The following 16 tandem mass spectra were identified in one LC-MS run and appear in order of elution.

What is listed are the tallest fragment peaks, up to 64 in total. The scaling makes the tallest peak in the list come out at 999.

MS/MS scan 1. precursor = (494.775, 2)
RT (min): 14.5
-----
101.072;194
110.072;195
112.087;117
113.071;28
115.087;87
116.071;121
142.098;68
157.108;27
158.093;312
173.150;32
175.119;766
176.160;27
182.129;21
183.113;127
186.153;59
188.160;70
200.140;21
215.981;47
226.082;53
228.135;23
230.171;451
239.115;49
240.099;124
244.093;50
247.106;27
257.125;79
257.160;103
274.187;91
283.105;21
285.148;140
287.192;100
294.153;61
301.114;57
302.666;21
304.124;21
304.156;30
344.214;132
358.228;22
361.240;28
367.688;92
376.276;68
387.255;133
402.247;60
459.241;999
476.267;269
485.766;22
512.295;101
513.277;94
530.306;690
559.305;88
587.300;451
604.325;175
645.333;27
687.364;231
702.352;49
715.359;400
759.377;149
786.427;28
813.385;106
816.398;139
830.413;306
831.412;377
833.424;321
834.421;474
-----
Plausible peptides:
1. (tmt)-GGDQQVR [very strong]
Modified residues: a TMT 6/10/11-plex tag on the N-terminus
Monoisotopic mass: 987.5300 Da
Observed mass: 987.535 Da
Peak annotations: immonium Q (101.07), immonium R-17 (112.09), y1-18 (157.11), y1-17 (158.09), y1 (175.12), internal-QV-28 (200.14), internal-QV (228.14), intact tag (230.17), internal-DQ (244.09), internal-QQ (257.13), y2-17 (257.16), y2 (274.19), b1 (287.19), internal-GDQ (301.11), b2 (344.21), y3 (402.25), b3 (459.24), precursor-18^2+ (485.77), y4-18 (512.30), y4-17 (513.28), y4 (530.31), a4 (559.31), b4 (587.30), y5 (645.33), a5 (687.36), y6 (702.35), b5 (715.36)

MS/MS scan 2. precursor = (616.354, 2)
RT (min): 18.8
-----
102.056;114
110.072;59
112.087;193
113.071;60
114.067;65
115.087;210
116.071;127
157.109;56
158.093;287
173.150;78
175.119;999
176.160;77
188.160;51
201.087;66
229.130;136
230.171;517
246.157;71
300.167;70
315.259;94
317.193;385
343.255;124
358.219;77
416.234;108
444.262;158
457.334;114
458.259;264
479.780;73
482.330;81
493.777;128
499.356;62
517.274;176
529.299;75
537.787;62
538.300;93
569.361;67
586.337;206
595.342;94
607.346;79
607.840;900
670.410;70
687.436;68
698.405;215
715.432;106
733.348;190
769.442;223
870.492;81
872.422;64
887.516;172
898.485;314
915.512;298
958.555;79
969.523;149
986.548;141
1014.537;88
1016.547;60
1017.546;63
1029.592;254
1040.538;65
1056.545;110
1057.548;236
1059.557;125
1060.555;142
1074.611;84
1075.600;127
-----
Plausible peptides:
1. (tmt)-LRSEAEAAR [very strong]
Modified residues: a TMT 6/10/11-plex tag on the N-terminus
Monoisotopic mass: 1230.6883 Da
Source protein: Plectin (Plec, Q9QXS1)
Residues: 2224-2232
Organism: Mus musculus
Observed mass: 1230.693 Da
Peak annotations: immonium E (102.06), immonium R-17 (112.09), y1-18 (157.11), y1-17 (158.09), y1 (175.12), internal-EA (201.09), y2-17 (229.13), intact tag (230.17), y2 (246.16), y3-17 (300.17), a1 (315.26), y3 (317.19), b1 (343.26), b4^2+ (358.22), b6^2+ (458.26), b2-17 (482.33), b7^2+ (493.78), b2 (499.36), y5 (517.27), b8^2+ (529.30), b3-17 (569.36), precursor-18^2+ (607.35), precursor-17^2+ (607.84), a4 (687.44), b4-17 (698.41), b4 (715.43), y7 (733.35), b5-17 (769.44), y8-17 (872.42), a6 (887.52), b6-17 (898.49), b6 (915.51), a7 (958.56), b7-17 (969.52), b7 (986.55)

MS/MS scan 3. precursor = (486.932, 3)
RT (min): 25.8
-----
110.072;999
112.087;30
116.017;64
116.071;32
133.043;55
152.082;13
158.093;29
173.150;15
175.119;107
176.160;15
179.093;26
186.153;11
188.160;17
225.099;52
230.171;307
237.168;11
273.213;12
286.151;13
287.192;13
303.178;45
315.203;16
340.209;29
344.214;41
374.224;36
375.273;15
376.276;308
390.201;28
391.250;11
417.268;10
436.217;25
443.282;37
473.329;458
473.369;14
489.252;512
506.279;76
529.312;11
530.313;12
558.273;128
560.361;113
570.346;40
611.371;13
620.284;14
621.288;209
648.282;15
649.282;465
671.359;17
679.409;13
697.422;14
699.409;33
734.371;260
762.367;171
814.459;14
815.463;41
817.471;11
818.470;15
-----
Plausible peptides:
1. (tmt)-GSDC(cam)LHSPK(tmt) [very strong]
Modified residues: a TMT 6/10/11-plex tag on the N-terminus, carbamidomethylation on C4 and a TMT 6/10/11-plex tag on K9
Monoisotopic mass: 1457.7702 Da
Source protein: Nascent polypeptide-associated complex subunit alpha, muscle-specific form (Naca, P70670)
Residues: 1863-1871
Organism: Mus musculus
Observed mass: 1457.774 Da
Peak annotations: immonium H (110.07), immonium C(cam) (133.04), internal-HS (225.10), intact tag (230.17), y2^2+ (237.17), b1 (287.19), y4-18^2+ (340.21), b2 (374.22), y1 (376.28), y2 (473.33), b3 (489.25), y3 (560.36), a4 (621.29), b4 (649.28), y4-18 (679.41), y4 (697.42), a5 (734.37), b5 (762.37)

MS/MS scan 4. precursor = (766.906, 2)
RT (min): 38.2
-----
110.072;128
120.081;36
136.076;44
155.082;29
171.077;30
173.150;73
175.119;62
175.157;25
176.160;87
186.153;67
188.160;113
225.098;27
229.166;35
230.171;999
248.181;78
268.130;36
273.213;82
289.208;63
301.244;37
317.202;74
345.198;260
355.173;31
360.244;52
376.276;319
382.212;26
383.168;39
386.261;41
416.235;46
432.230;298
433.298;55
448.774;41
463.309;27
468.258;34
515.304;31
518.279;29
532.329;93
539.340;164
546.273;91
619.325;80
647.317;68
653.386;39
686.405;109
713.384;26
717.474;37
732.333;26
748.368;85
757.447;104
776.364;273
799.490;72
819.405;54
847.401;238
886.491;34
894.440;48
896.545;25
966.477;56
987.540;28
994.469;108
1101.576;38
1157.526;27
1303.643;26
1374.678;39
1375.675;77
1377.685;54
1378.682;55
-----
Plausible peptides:
1. (tmt)-SDNTEAFYK(tmt) [very strong]
Modified residues: a TMT 6/10/11-plex tag on the N-terminus and a TMT 6/10/11-plex tag on K9
Monoisotopic mass: 1531.7924 Da
Source protein: DnaJ homolog subfamily C member 3 (Dnajc3, Q91YW3)
Residues: 219-227
Organism: Mus musculus
Observed mass: 1531.797 Da
Peak annotations: immonium F (120.08), immonium Y (136.08), intact tag (230.17), a1 (289.21), b1 (317.20), y1 (376.28), b2 (432.23), a3 (518.28), y2 (539.34), b3 (546.27), a4 (619.33), b4 (647.32), y3 (686.41), a5 (748.37), y4 (757.45), b5 (776.36), a6 (819.41), b6 (847.40), y5 (886.49), a7 (966.48), y6 (987.54), b7 (994.47), y7 (1101.58), b8 (1157.53)

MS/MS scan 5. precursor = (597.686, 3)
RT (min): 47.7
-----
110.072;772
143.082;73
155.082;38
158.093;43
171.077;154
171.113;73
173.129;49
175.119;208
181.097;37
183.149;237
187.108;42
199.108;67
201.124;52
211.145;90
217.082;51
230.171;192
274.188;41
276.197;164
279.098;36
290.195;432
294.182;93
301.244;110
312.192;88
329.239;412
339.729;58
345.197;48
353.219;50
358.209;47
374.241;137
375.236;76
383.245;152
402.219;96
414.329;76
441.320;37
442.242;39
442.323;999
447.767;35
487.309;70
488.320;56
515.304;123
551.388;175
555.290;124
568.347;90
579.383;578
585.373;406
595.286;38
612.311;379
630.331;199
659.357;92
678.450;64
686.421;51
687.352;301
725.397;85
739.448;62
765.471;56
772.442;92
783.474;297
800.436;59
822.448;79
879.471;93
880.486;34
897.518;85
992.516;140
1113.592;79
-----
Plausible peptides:
1. (tmt)-VLHVSENPTPLTVR [very strong]
Modified residues: a TMT 6/10/11-plex tag on the N-terminus
Monoisotopic mass: 1790.0253 Da
Source protein: Leucine-rich repeat-containing protein 47 (Lrrc47, Q505F5)
Residues: 310-323
Organism: Mus musculus
Observed mass: 1790.036 Da
Peak annotations: immonium H (110.07), y1-17 (158.09), internal-PT-28 (171.11), internal-TV-28 (173.13), y1 (175.12), internal-PT-18 (181.10), internal-PL-28 (183.15), internal-VS (187.11), internal-PT (199.11), internal-TV (201.12), internal-PL (211.15), internal-SE (217.08), intact tag (230.17), y2 (274.19), b3^2+ (290.20), internal-TPL-18 (294.18), a1 (301.24), internal-TPL (312.19), b1 (329.24), b4^2+ (339.73), y3-17 (358.21), b5-18^2+ (374.24), y3 (375.24), b5^2+ (383.25), a2 (414.33), b2 (442.32), b6^2+ (447.77), y4 (488.32), a3 (551.39), y5-17 (568.35), b3 (579.38), y5 (585.37), b4 (678.45), y6 (686.42), y7 (783.47), y8-17 (880.49), y8 (897.52), y10 (1113.59)

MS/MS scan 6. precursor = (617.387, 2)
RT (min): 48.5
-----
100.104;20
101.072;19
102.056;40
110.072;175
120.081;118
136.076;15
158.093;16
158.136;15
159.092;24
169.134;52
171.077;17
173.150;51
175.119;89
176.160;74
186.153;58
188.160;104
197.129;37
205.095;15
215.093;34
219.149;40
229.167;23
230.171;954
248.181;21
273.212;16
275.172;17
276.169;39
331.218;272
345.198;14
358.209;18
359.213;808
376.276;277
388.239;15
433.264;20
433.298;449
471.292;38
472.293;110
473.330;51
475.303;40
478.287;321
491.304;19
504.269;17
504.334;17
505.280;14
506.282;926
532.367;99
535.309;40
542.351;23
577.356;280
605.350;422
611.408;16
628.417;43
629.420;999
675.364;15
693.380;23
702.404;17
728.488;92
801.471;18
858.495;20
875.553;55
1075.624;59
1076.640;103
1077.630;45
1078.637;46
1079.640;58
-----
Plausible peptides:
1. (tmt)-EFVPVGK(tmt) [very strong]
Modified residues: a TMT 6/10/11-plex tag on the N-terminus and a TMT 6/10/11-plex tag on K7
Monoisotopic mass: 1232.7535 Da
Source protein: Starch-binding domain-containing protein 1 (Stbd1, Q8C7E7)
Residues: 114-120
Organism: Mus musculus
Observed mass: 1232.759 Da
Peak annotations: immonium E (102.06), immonium F (120.08), internal-VP-28 (169.13), internal-VP (197.13), intact tag (230.17), a1 (331.22), b1 (359.21), y1 (376.28), y2 (433.30), a2 (478.29), b2 (506.28), y3 (532.37), a3 (577.36), b3 (605.35), y4-18 (611.41), y4 (629.42), b4 (702.40), y5 (728.49), b5 (801.47), b6 (858.50), y6 (875.55)

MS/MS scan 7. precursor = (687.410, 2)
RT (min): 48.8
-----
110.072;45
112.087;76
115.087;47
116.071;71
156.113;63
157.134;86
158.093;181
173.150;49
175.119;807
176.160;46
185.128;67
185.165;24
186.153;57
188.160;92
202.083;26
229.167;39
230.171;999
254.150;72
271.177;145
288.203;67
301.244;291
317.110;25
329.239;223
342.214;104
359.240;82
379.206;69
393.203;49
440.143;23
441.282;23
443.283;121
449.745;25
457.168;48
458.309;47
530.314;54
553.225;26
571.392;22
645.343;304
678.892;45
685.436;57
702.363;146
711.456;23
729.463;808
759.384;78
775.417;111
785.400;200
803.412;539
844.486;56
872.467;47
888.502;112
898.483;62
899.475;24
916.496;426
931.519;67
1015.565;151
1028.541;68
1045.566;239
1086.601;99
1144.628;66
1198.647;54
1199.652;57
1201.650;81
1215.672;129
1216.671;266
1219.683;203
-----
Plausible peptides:
1. (tmt)-VNSDGTLVALR [strong]
Modified residues: a TMT 6/10/11-plex tag on the N-terminus
Monoisotopic mass: 1372.7877 Da
Observed mass: 1372.805 Da
Peak annotations: immonium R-17 (112.09), internal-AL-28 (157.13), y1-17 (158.09), y1 (175.12), internal-AL (185.13), internal-NS (202.08), intact tag (230.17), y2-17 (271.18), y2 (288.20), a1 (301.24), internal-NSD (317.11), b1 (329.24), y3-17 (342.21), y3 (359.24), y4-17 (441.28), b2 (443.28), y4 (458.31), b3 (530.31), y5 (571.39), b4 (645.34), precursor-17^2+ (678.89), b5 (702.36), y7-18 (711.46), y7 (729.46), a6 (775.42), b6-18 (785.40), b6 (803.41), y8 (844.49), a7 (888.50), b7-18 (898.48), b7-17 (899.48), b7 (916.50), y9 (931.52), b8 (1015.57), y10-17 (1028.54), y10 (1045.57), b9 (1086.60)

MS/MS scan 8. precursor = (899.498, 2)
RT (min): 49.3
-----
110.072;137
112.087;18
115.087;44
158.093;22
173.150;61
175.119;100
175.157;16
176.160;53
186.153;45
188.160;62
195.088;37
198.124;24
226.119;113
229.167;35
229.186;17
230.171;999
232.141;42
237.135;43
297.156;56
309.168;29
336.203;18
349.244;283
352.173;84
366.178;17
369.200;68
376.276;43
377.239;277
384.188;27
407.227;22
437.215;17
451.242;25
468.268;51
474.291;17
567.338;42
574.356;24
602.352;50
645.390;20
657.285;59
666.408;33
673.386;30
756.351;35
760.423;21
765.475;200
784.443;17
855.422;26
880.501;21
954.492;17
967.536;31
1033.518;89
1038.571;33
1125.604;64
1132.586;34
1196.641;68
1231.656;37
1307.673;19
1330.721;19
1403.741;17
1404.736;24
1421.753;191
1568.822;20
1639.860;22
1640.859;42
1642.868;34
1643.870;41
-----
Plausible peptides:
1. (tmt)-FPQASASDVVVVHGR [very strong]
Modified residues: a TMT 6/10/11-plex tag on the N-terminus
Monoisotopic mass: 1796.9736 Da
Source protein: 3-ketoacyl-CoA thiolase A, peroxisomal (Acaa1a, Q921H8)
Residues: 30-44
Organism: Mus musculus
Observed mass: 1796.981 Da
Peak annotations: immonium H (110.07), immonium R-17 (112.09), y1-17 (158.09), y1 (175.12), internal-HG (195.09), internal-PQ-28 (198.12), internal-PQ (226.12), intact tag (230.17), y2 (232.14), internal-VH (237.14), internal-PQA (297.16), internal-VVH (336.20), a1 (349.24), y3-17 (352.17), y3 (369.20), b1 (377.24), internal-PQAS (384.19), y4-17 (451.24), y4 (468.27), b2 (474.29), y5 (567.34), a3 (574.36), b3 (602.35), a4 (645.39), y6 (666.41), b4 (673.39), b5 (760.42), y7 (765.48), y8 (880.50), y9 (967.54), b8 (1033.52), y10 (1038.57), y11 (1125.60), b9 (1132.59), y12 (1196.64), b10 (1231.66), y13-17 (1307.67), b11 (1330.72), y14-18 (1403.74), y14-17 (1404.74), y14 (1421.75)

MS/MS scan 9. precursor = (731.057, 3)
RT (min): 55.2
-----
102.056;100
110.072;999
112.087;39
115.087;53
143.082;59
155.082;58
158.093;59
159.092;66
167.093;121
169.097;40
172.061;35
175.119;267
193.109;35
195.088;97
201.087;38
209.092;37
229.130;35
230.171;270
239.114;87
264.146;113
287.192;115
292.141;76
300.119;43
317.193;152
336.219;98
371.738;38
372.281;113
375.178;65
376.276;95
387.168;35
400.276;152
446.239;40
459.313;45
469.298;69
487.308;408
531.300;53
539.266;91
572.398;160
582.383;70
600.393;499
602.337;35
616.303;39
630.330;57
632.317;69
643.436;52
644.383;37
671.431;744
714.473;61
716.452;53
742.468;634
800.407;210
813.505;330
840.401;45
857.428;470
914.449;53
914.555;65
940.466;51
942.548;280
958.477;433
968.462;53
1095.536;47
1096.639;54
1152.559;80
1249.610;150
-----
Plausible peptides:
1. (tmt)-GISIAAAEPGHTGPAWEAAR [very strong]
Modified residues: a TMT 6/10/11-plex tag on the N-terminus
Monoisotopic mass: 2190.1385 Da
Source protein: Spartin (Spart, Q8R1X6)
Residues: 56-75
Organism: Mus musculus
Observed mass: 2190.149 Da
Peak annotations: immonium E (102.06), immonium H (110.07), immonium R-17 (112.09), internal-AA-28 (115.09), internal-AA (143.08), internal-PG (155.08), y1-17 (158.09), immonium W (159.09), internal-GH-28 (167.09), internal-PA (169.10), y1 (175.12), internal-GH (195.09), internal-AE (201.09), y2-17 (229.13), intact tag (230.17), internal-HT (239.11), b1 (287.19), internal-PGH (292.14), y3 (317.19), a2 (372.28), internal-AWE (387.17), b2 (400.28), y4 (446.24), a3 (459.31), b3-18 (469.30), b3 (487.31), y10-18^2+ (539.27), a4 (572.40), b4-18 (582.38), b4 (600.39), y12-18^2+ (616.30), y5 (632.32), a5 (643.44), b5 (671.43), a6 (714.47), b6 (742.47), y7 (800.41), b7 (813.51), y8-17 (840.40), y8 (857.43), a8 (914.56), y9-18 (940.47), b8 (942.55), y9 (958.48), y10 (1095.54), y11 (1152.56), y12 (1249.61)

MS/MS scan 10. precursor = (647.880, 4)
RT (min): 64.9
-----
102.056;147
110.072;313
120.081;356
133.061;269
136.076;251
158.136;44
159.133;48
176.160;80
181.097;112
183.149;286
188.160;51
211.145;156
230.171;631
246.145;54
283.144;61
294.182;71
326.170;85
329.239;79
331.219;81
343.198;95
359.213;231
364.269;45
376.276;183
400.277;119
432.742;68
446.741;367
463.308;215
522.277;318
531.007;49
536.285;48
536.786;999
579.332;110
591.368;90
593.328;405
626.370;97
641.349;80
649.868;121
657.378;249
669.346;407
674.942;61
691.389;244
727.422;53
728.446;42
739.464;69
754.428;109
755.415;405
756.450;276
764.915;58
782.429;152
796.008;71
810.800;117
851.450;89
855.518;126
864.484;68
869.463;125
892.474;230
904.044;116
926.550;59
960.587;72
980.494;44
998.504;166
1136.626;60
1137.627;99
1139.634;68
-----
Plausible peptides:
1. (tmt)-EYFLSEIEEEK(tmt)K(tmt)K(tmt) [very strong]
Modified residues: a TMT 6/10/11-plex tag on the N-terminus, a TMT 6/10/11-plex tag on K11, a TMT 6/10/11-plex tag on K12 and a TMT 6/10/11-plex tag on K13
Monoisotopic mass: 2587.4920 Da
Source protein: Kelch-like protein 41 (Klhl41, A2AUC9)
Residues: 60-72
Organism: Mus musculus
Observed mass: 2587.491 Da
Peak annotations: immonium E (102.06), immonium F (120.08), immonium Y (136.08), intact tag (230.17), a1 (331.22), b1 (359.21), y3^3+ (364.27), y1 (376.28), b2 (522.28), y7^3+ (531.01), a3 (641.35), b3 (669.35), y5^2+ (674.94), y6^2+ (739.46), b4 (782.43), y7^2+ (796.01), b5-18 (851.45), b5 (869.46), y9^2+ (904.04), y10^2+ (960.59), b6-18 (980.49), b6 (998.50)

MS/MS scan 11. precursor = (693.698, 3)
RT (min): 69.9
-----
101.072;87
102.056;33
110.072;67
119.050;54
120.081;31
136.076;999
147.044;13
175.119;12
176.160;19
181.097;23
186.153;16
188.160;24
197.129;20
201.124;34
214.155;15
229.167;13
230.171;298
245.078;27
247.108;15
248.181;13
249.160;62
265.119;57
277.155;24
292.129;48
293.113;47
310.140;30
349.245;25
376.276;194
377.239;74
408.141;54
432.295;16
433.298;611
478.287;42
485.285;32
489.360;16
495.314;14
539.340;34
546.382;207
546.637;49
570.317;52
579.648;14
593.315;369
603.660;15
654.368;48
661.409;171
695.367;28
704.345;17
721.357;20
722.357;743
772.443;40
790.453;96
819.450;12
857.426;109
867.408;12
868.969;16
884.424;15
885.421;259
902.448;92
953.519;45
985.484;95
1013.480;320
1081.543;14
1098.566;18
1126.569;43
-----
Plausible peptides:
1. (tmt)-FTDEYQLYEDIGK(tmt) [very strong]
Modified residues: a TMT 6/10/11-plex tag on the N-terminus and a TMT 6/10/11-plex tag on K13
Monoisotopic mass: 2078.0614 Da
Source protein: Calcium/calmodulin-dependent protein kinase type II subunit beta (Camk2b, P28652)
Residues: 10-22
Organism: Mus musculus
Observed mass: 2078.072 Da
Peak annotations: immonium Q (101.07), immonium E (102.06), immonium F (120.08), immonium Y (136.08), intact tag (230.17), internal-DE (245.08), internal-LY-28 (249.16), internal-EY-28 (265.12), internal-LY (277.16), internal-YQ (292.13), internal-EY (293.11), a1 (349.25), y1 (376.28), b1 (377.24), internal-DEY (408.14), y2 (433.30), b2 (478.29), y3 (546.38), b3 (593.32), y4 (661.41), b4-18 (704.35), b4 (722.36), y5-18 (772.44), y5 (790.45), a5 (857.43), b5-18 (867.41), b5 (885.42), y6 (953.52), a6 (985.48), b6 (1013.48), a7 (1098.57), b7 (1126.57)

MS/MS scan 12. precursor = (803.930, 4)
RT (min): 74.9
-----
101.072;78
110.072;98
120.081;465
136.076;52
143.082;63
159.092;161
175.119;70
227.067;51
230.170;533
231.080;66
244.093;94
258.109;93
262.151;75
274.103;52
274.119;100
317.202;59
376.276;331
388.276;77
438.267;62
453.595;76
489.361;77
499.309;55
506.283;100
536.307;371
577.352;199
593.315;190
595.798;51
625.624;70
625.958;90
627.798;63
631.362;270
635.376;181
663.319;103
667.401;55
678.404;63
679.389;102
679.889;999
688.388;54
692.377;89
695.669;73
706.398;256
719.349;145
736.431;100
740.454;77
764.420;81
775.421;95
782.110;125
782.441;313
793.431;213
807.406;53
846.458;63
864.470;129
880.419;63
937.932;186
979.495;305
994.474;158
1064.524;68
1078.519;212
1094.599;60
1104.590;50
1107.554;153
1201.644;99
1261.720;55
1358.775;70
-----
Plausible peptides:
1. (tmt)-FESISADQM(ox)TLSWLPPK(tmt)DDGGSK(tmt) [very strong]
Modified residues: a TMT 6/10/11-plex tag on the N-terminus, oxidation on M9, a TMT 6/10/11-plex tag on K17 and a TMT 6/10/11-plex tag on K23
Monoisotopic mass: 3211.6680 Da
Source protein: Titin (Ttn, A2ASS6)
Residues: 18015-18037
Organism: Mus musculus
Observed mass: 3211.691 Da
Peak annotations: immonium Q (101.07), immonium F (120.08), immonium W (159.09), intact tag (230.17), internal-DQ (244.09), internal-SAD (274.10), internal-SW (274.12), y1 (376.28), y9^3+ (453.60), b2 (506.28), y4 (577.35), b3 (593.32), y8^2+ (631.36), internal-PPK(tmt)D (667.40), a4 (678.40), y9^2+ (679.89), b4-18 (688.39), y5 (692.38), b4 (706.40), y10^2+ (736.43), b5-18 (775.42), b5 (793.43), y6 (807.41), b6-18 (846.46), b6 (864.47), b7 (979.50), b8 (1107.55), y8 (1261.72), y9 (1358.78)

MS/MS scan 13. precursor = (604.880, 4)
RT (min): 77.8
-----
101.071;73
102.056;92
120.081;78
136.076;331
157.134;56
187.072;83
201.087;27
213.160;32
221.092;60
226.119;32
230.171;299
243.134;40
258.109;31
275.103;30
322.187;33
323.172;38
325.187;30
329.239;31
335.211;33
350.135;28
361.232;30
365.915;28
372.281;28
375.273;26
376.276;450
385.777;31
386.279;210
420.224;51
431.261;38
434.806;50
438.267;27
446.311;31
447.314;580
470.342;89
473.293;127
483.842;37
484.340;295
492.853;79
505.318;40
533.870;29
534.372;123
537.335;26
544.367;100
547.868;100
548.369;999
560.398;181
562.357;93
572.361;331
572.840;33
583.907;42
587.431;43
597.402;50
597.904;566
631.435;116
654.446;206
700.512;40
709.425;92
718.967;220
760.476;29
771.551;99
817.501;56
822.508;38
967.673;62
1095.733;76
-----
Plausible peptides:
1. (tmt)-K(tmt)LAPVQVLEYGEAIAK(tmt) [very strong]
Modified residues: a TMT 6/10/11-plex tag on the N-terminus, a TMT 6/10/11-plex tag on K1 and a TMT 6/10/11-plex tag on K16
Monoisotopic mass: 2415.4710 Da
Source protein: Sorbin and SH3 domain-containing protein 1 (Sorbs1, Q62417)
Residues: 1116-1131
Organism: Mus musculus
Observed mass: 2415.491 Da
Peak annotations: immonium Q (101.07), immonium E (102.06), immonium Y (136.08), internal-GE (187.07), internal-EA (201.09), internal-VL (213.16), internal-YG (221.09), intact tag (230.17), internal-LE (243.13), internal-GEA (258.11), internal-PVQ (325.19), internal-EYG (350.14), y1 (376.28), b3^2+ (386.28), b4^2+ (434.81), y2 (447.31), b5^2+ (484.34), b6^2+ (548.37), y3 (560.40), b1 (587.43), b7^2+ (597.90), y4 (631.44), b8^2+ (654.45), b2 (700.51), b9^2+ (718.97), y5 (760.48), b3 (771.55), y6 (817.50), b5 (967.67), b6 (1095.73)

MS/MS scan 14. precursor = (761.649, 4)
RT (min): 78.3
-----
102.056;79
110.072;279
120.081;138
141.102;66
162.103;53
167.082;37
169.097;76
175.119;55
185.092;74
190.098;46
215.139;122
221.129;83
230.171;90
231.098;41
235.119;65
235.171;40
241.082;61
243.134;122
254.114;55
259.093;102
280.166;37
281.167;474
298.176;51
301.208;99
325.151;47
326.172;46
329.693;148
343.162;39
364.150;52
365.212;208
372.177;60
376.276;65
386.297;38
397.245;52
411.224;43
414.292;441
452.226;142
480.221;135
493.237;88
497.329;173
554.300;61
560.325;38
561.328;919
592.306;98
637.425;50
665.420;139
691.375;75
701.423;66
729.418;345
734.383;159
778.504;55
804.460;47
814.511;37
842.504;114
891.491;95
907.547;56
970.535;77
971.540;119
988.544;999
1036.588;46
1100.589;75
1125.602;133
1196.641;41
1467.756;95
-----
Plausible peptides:
1. (tmt)-ALM(ox)PALEELTFDPSSAHPSLVVSSSGR [very strong]
Modified residues: a TMT 6/10/11-plex tag on the N-terminus and oxidation on M3
Monoisotopic mass: 3042.5535 Da
Source protein: Tripartite motif-containing protein 72 (Trim72, Q1XH17)
Residues: 283-309
Organism: Mus musculus
Observed mass: 3042.567 Da
Peak annotations: immonium E (102.06), immonium H (110.07), immonium F (120.08), internal-PA-28 (141.10), internal-PS-18 (167.08), internal-PA (169.10), y1 (175.12), internal-PS (185.09), internal-LT (215.14), intact tag (230.17), internal-EE-28 (231.10), internal-HP (235.12), internal-EE-18 (241.08), internal-LE (243.13), internal-EE (259.09), internal-PSL-18 (280.17), internal-PSL (298.18), b1 (301.21), internal-PSSA (343.16), internal-TFD (364.15), internal-LEE (372.18), a2 (386.30), internal-PSLV (397.25), internal-PALE (411.22), b2 (414.29), internal-PSSAH (480.22), y5 (493.24), b3-64 (497.33), y11-18^2+ (554.30), b3 (561.33), y6 (592.31), b5-64 (665.42), y7 (691.38), a5 (701.42), b5 (729.42), y15^2+ (734.38), b6-64 (778.50), y8 (804.46), a6 (814.51), b6 (842.50), y9 (891.49), b7-64 (907.55), y10-18 (970.54), b7 (971.54), y10 (988.54), b8-64 (1036.59), b8 (1100.59), y11 (1125.60), y12 (1196.64), y15 (1467.76)

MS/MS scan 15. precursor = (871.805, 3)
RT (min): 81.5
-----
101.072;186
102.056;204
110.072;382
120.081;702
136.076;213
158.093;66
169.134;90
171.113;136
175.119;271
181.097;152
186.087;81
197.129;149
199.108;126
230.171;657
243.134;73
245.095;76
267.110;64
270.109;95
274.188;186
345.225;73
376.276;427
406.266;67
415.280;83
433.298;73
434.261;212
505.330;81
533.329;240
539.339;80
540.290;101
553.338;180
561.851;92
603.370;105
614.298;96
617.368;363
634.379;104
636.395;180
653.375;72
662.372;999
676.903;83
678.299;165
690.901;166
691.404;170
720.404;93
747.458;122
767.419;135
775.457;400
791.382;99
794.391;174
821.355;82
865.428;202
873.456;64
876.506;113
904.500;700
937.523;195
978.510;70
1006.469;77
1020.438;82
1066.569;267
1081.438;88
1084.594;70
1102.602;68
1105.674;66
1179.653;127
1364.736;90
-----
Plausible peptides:
1. (tmt)-GFVEIEPTFGQLEAVNLHEVR [very strong]
Modified residues: a TMT 6/10/11-plex tag on the N-terminus
Monoisotopic mass: 2612.3801 Da
Source protein: Platelet-derived growth factor receptor alpha (Pdgfra, P26618)
Residues: 313-333
Organism: Mus musculus
Observed mass: 2612.393 Da
Peak annotations: immonium Q (101.07), immonium E (102.06), immonium H (110.07), immonium F (120.08), y1-17 (158.09), internal-AV (171.11), y1 (175.12), internal-PT-18 (181.10), internal-GQ (186.09), internal-PT (199.11), intact tag (230.17), internal-EI (243.13), internal-HE (267.11), y2 (274.19), a2 (406.27), b2 (434.26), a3 (505.33), b3 (533.33), y4 (540.29), a4 (634.38), y5 (653.38), b4 (662.37), a5 (747.46), y6 (767.42), b5 (775.46), a6 (876.51), b6 (904.50), y8 (937.52), y9 (1066.57), b8-18 (1084.59), b8 (1102.60), y10 (1179.65), y12 (1364.74)

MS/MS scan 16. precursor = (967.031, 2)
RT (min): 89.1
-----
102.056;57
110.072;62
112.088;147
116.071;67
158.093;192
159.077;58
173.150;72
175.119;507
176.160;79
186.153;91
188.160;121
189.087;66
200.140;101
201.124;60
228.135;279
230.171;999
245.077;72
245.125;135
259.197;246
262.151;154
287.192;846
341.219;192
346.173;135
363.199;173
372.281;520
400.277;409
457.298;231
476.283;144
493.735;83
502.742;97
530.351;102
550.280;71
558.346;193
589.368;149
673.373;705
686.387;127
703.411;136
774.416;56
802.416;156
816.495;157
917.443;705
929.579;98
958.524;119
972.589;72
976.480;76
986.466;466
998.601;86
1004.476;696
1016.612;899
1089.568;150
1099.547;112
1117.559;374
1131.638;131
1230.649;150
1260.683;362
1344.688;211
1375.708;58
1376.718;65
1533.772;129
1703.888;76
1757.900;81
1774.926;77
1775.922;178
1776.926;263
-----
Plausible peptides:
1. (tmt)-GLGTDEDSILNLLTSR [very strong]
Modified residues: a TMT 6/10/11-plex tag on the N-terminus
Monoisotopic mass: 1932.0367 Da
Source protein: Annexin A5 (Anxa5, P48036)
Residues: 28-43
Organism: Mus musculus
Observed mass: 1932.047 Da
Peak annotations: immonium E (102.06), immonium R-17 (112.09), y1-17 (158.09), internal-GT (159.08), y1 (175.12), internal-TS (189.09), internal-LN-28 (200.14), internal-SI (201.12), internal-LN (228.14), intact tag (230.17), internal-DE (245.08), y2-17 (245.13), a1 (259.20), y2 (262.15), b1 (287.19), internal-ILN (341.22), y3-17 (346.17), y3 (363.20), a2 (372.28), b2 (400.28), b3 (457.30), y4 (476.28), a4 (530.35), b4 (558.35), y5 (589.37), b5 (673.37), y6-17 (686.39), y6 (703.41), a6 (774.42), b6 (802.42), y7 (816.50), b7 (917.44), y8 (929.58), a8 (976.48), b8-18 (986.47), y9-18 (998.60), b8 (1004.48), y9 (1016.61), a9 (1089.57), b9-18 (1099.55), b9 (1117.56), y10 (1131.64), b10 (1230.65), y11 (1260.68), b11 (1344.69), y12 (1375.71), y12 13C (1376.72), y14 (1533.77)

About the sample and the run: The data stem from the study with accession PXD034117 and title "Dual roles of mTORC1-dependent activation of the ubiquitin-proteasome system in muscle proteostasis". Derived from Mus musculus. Sample conditions: material: skeletal muscle. Proteolysis: trypsin. The mass spectrometer used for acquisition was Q Exactive HF.